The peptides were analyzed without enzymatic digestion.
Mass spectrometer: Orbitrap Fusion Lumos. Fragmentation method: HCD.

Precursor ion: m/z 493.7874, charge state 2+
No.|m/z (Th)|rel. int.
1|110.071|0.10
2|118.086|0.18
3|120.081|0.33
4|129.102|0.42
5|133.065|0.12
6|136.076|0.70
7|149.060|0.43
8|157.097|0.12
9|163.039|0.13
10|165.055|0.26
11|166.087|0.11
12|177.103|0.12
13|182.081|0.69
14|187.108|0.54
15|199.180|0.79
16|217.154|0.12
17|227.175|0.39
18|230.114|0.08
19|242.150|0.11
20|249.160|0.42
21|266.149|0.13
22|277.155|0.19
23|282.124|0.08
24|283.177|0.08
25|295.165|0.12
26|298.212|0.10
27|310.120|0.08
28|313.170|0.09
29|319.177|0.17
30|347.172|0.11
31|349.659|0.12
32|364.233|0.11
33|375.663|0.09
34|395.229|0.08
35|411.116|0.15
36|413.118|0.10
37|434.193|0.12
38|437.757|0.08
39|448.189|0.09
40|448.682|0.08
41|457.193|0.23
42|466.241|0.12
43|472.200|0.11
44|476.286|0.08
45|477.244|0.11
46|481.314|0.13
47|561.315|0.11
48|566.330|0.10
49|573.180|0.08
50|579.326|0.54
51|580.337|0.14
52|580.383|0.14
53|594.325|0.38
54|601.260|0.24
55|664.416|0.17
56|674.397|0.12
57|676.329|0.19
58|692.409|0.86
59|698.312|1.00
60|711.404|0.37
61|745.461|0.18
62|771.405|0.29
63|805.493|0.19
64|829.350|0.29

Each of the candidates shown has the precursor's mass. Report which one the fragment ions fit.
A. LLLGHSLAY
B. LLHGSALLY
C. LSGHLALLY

Answer: B

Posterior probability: 95%
Peak annotations: 110.071 H immonium; 136.076 Y immonium; 182.081 y1; 199.180 a2; 227.175 b2; 277.155 y2-H2O; 295.165 y2; 298.212 internal ALL; 364.233 b3; 561.315 b6-H2O; 579.326 b6; 664.416 a7; 674.397 b7-H2O; 692.409 b7; 805.493 b8